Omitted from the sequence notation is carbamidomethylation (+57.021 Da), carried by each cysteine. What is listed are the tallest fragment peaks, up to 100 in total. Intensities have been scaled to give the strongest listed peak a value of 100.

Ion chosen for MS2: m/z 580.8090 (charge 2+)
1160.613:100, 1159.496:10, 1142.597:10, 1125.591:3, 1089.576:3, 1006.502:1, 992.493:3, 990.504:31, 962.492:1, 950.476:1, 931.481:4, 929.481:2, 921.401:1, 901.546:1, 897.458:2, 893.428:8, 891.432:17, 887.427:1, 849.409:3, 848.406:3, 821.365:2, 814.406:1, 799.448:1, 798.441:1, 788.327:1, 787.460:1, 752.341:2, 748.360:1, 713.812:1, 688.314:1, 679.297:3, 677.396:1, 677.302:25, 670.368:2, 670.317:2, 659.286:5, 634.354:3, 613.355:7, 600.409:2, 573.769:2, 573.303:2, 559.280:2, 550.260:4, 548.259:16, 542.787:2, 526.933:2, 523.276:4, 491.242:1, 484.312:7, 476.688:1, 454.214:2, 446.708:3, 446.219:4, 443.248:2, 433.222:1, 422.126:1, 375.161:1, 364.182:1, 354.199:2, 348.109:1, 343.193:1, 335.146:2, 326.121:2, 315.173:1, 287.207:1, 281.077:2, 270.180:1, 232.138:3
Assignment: AVVK[+86.0368]EGQMGR
Conf.: 90%
Cleavages seen: 8 of 9
Protein's organism: Mus musculus
Peak assignments:
precursor	1160.613
y8	990.504
y6	677.302
y7	891.432
y5	548.259
b4	484.312
b5	613.355
y6-H2O	659.286
y7++	446.219
y9	1089.576
y2	232.138
b6	670.368
b8	929.481
internal VK[+86.0368]E	443.248
y4	491.242
b3	270.180
b7	798.441

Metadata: Sampled organism(s): Mus musculus. Recorded for this sample: material: kidney. For digestion, trypsin was used. Which instrument? timsTOF Pro. The peak lists were processed by MaxQuant, which moves fragments of known charge to their 1+ m/z.